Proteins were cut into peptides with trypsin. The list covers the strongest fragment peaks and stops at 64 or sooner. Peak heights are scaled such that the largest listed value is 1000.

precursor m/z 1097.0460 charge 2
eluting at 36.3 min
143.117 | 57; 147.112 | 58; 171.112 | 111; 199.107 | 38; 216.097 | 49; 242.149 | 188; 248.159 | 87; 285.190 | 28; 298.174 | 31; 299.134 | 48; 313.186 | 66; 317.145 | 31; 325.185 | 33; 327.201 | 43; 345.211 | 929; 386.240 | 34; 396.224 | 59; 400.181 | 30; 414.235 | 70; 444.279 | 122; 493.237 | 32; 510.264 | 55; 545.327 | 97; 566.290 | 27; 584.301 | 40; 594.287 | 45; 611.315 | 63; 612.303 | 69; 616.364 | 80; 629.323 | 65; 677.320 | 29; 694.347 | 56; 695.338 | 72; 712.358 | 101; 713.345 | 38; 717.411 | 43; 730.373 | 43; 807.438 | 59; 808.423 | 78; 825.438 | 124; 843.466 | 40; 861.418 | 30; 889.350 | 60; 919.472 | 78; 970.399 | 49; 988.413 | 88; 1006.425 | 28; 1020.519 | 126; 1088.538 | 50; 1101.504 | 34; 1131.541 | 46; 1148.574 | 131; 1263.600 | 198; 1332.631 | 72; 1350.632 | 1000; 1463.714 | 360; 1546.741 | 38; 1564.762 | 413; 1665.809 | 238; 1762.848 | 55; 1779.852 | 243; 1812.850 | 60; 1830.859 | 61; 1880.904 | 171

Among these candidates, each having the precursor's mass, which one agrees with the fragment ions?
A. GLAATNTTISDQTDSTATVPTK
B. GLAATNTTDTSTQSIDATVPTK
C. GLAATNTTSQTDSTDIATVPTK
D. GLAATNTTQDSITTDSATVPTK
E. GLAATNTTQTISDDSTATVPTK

(A)

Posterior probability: 0.99
Peak identities: a2 143.117 | y1 147.112 | b2 171.112 | int PT 199.107 | int TN 216.097 | b3 242.149 | y2 248.159 | a4 285.190 | int TVP 298.174 | int TNT-H2O 299.134 | b4 313.186 | int TNT 317.145 | y3-H2O 327.201 | y3 345.211 | a5 386.240 | b5-H2O 396.224 | b5 414.235 | y4 444.279 | b6-H2O 510.264 | y5 545.327 | b7-H2O 611.315 | y6 616.364 | b7 629.323 | b8-H2O 712.358 | b8-NH3 713.345 | y7 717.411 | b8 730.373 | b9-H2O 825.438 | y9 919.472 | y10 1020.519 | p-NH3++ 1088.538 | y11-NH3 1131.541 | y11 1148.574 | y12 1263.600 | y13-H2O 1332.631 | y13 1350.632 | y14 1463.714 | y15-H2O 1546.741 | y15 1564.762 | y16 1665.809 | y17 1779.852 | b19-H2O 1830.859 | y18 1880.904